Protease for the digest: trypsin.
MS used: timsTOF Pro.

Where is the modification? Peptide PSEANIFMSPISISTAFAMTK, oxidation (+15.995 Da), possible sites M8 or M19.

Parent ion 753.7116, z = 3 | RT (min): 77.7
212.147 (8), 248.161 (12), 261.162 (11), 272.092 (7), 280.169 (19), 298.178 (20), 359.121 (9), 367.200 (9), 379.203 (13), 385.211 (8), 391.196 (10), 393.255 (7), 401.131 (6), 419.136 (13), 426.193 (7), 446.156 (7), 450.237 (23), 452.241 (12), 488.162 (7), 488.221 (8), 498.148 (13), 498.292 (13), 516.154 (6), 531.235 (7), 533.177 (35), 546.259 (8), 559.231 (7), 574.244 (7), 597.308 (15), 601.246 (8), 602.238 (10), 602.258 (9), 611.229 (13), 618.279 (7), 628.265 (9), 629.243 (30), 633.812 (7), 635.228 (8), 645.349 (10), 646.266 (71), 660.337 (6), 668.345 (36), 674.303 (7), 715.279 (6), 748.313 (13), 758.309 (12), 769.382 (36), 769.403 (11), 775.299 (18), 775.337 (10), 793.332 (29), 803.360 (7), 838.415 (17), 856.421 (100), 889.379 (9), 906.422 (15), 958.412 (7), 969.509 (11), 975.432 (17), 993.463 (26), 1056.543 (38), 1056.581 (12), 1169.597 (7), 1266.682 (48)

Ion(s) y8 at 856.421, y10 at 1056.543 and y12 at 1266.682: match for M8, no match for M19. The modified site is M8, giving PSEANIFM(ox)SPISISTAFAMTK.

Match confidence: good
Next best: P(ox)SEANIFMSPISISTAFAMTK (speculative)
Peak annotations (best match):
248.161 → y2
280.169 → SPI-H2O internal
298.178 → SPI internal
379.203 → y3
385.211 → SPIS internal
391.196 → TAFA internal
450.237 → y4
498.292 → PISIS internal
597.308 → y5
668.345 → y6
838.415 → y8-H2O
856.421 → y8
889.379 → b8-NH3
969.509 → y9
975.432 → b9-H2O
1056.543 → y10
1266.682 → y12